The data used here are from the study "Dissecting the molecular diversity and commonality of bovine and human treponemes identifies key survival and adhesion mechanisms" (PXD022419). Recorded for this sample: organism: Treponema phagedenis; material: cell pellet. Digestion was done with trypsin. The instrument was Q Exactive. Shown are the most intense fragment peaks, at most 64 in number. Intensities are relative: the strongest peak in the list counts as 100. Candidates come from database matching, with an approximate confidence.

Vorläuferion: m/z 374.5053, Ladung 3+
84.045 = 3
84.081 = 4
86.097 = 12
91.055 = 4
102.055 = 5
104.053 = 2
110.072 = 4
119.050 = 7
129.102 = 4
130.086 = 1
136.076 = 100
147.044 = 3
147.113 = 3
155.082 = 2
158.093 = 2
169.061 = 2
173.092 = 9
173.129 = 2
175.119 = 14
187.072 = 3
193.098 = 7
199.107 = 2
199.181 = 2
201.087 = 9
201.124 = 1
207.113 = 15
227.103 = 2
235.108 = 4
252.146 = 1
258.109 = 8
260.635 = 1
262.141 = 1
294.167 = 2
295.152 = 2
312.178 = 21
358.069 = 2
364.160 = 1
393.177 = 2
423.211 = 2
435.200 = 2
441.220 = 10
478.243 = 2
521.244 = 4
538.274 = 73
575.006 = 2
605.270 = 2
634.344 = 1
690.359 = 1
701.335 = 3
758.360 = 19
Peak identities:
| m/z | ion |
|---|---|
| 175.119 | y(1) |
| 312.178 | y(2) |
| 441.220 | y(3) |
| 538.274 | y(4) |
| 701.335 | y(5) |
| 758.360 | y(6) |
| 235.108 | b(2) |
| 158.093 | y(1)-NH3 |
| 294.167 | y(2)-H2O |
| 295.152 | y(2)-NH3 |
| 423.211 | y(3)-H2O |
| 521.244 | y(4)-NH3 |
| 260.635 | y(4)-H2O^2 |
| 435.200 | y(7)-H2O^2 |
| 207.113 | a(2) |
| 169.061 | internal EG-H2O |
| 173.092 | internal AE-CO |
| 187.072 | internal EG |
| 199.107 | internal PE-CO |
| 201.087 | internal AE |
| 227.103 | internal PE |
| 258.109 | internal AEG |
| 364.160 | internal PEH |
| 84.045 | Imm-E-H2O |
| 102.055 | Imm-E |
| 110.072 | Imm-H |
| 136.076 | Imm-Y |
Top hit: YAEGYPEHR - 99%
Modifications: none
Chemical formula: C50H68N14O16
Calculated mass: 1120.4938 Da
Explained intensity: 82%
Bond coverage: 7 of 8
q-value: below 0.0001
Precursor neutral mass: 1120.494 Da